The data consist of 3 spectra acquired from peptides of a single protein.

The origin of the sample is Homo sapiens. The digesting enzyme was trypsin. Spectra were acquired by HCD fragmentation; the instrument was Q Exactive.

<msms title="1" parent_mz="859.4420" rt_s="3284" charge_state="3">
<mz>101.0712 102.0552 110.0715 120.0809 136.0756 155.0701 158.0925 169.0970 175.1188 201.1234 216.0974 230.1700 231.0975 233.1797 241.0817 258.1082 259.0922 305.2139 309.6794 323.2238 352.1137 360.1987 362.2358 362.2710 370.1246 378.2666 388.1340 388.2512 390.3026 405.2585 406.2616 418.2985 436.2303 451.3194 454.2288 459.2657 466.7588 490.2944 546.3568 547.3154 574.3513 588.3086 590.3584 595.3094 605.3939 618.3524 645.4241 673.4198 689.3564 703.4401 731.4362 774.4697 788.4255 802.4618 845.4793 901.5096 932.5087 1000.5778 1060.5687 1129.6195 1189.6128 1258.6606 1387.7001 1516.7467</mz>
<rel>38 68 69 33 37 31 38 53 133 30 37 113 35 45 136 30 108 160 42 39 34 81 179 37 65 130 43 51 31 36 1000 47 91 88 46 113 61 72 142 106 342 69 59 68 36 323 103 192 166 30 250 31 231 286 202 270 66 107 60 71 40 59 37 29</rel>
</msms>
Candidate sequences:
1. [+304.2071]-GQGALNSQEEEEVIVTEVGQR	99%
Matched peaks:
175.1188,y1
360.1987,y3
459.2657,y4
588.3086,y5
689.3564,y6
788.4255,y7
901.5096,y8
1000.5778,y9
1129.6195,y10
1258.6606,y11
1387.7001,y12
1516.7467,y13
362.2358,b1
490.2944,b2
547.3154,b3
618.3524,b4
731.4362,b5
845.4793,b6
932.5087,b7
1060.5687,b8
1189.6128,b9
158.0925,y1-NH3
590.3584,a4
703.4401,a5
370.1246,EEE-H2O internal
388.1340,EEE internal
101.0712,imm. Q
102.0552,imm. E
305.2139,whole tag

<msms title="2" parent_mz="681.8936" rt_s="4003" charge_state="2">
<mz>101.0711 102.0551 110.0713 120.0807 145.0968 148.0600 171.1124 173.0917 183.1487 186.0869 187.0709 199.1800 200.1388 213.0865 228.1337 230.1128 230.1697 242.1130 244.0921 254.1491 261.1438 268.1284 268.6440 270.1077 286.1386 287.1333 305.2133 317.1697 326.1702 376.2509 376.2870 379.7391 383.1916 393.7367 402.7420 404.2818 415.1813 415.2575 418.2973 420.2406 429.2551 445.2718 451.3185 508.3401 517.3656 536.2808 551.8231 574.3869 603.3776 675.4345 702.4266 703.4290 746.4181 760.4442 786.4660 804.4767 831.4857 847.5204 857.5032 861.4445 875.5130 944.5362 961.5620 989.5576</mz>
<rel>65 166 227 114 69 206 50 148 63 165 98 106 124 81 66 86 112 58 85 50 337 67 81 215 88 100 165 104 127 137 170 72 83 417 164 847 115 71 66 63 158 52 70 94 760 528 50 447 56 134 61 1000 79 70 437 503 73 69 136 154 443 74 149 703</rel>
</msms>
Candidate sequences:
1. [+304.2071]-VLGETANILE	99%
Matched peaks:
148.0600,y1
261.1438,y2
404.2818,b1
517.3656,b2
574.3869,b3
703.4290,b4
804.4767,b5
875.5130,b6
989.5576,b7
786.4660,b5-H2O
857.5032,b6-H2O
376.2870,a1
675.4345,a4
847.5204,a6
961.5620,a7
145.0968,TA-CO internal
171.1124,LG internal
173.0917,TA internal
186.0869,AN internal
187.0709,GE internal
200.1388,NI-CO internal
228.1337,NI internal
287.1333,TAN internal
102.0551,imm. E
305.2133,whole tag

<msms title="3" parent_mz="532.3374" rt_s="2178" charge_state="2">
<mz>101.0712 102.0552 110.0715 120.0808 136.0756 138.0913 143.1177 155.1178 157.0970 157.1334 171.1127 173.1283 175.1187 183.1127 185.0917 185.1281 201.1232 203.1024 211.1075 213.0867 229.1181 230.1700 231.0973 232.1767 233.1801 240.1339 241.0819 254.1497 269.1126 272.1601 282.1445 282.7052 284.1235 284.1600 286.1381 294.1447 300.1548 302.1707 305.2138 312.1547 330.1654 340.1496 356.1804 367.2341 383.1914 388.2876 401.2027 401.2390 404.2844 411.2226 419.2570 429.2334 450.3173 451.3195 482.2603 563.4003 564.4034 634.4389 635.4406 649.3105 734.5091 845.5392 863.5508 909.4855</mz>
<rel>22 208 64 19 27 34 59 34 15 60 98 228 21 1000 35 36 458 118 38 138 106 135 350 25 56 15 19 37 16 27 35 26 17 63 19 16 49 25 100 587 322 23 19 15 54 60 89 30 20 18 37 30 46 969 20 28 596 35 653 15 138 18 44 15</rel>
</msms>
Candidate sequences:
1. VTEVALK[+304.2071]	98%
Matched peaks:
451.3195,y1
564.4034,y2
635.4406,y3
734.5091,y4
863.5508,y5
201.1232,b2
330.1654,b3
429.2334,b4
845.5392,y5-H2O
183.1127,b2-H2O
312.1547,b3-H2O
411.2226,b4-H2O
482.2603,b5-H2O
173.1283,a2
302.1707,a3
401.2390,a4
143.1177,VA-CO internal
157.1334,AL-CO internal
171.1127,VA internal
185.1281,AL internal
203.1024,TE-CO internal
211.1075,EV-H2O internal
213.0867,TE-H2O internal
229.1181,EV internal
231.0973,TE internal
282.1445,EVA-H2O internal
300.1548,EVA internal
401.2027,TEVA internal
102.0552,imm. E
305.2138,whole tag

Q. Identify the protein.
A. A-kinase anchor protein 12 (AKAP12, Q02952).